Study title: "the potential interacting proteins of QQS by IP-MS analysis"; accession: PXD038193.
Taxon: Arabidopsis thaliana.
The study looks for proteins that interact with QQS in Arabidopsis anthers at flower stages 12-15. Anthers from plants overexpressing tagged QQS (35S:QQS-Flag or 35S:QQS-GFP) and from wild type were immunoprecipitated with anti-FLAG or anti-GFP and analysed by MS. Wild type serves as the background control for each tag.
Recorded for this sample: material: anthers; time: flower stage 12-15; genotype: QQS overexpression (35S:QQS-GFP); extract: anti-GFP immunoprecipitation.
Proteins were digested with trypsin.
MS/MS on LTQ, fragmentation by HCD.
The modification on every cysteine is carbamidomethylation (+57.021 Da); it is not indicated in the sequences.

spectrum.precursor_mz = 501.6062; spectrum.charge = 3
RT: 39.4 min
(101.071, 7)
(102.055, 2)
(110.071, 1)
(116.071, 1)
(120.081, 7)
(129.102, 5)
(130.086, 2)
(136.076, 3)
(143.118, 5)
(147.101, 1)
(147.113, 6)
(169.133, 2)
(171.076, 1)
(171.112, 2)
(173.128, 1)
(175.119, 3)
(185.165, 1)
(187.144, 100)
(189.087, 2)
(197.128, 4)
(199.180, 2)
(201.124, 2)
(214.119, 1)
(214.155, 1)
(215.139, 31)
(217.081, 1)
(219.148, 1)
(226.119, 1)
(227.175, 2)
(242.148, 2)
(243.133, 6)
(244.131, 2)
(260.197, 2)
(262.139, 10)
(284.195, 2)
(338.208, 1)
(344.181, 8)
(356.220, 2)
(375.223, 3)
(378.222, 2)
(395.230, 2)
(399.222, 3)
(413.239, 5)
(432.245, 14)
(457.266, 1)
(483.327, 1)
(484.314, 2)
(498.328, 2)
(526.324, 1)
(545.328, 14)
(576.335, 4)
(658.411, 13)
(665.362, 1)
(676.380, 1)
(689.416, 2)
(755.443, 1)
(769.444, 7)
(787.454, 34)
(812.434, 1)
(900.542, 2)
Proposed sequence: SEQVDAALLSTQLK
Chance of being right: 80%
Observed mass: 1501.797 Da
Matched peaks: Q immonium at 101.07; E immonium at 102.06; y1-18 at 129.10; y1-17 at 130.09; y1 at 147.11; a2 at 189.09; b2 at 217.08; y2 at 260.20; y5 at 576.34; y6 at 689.42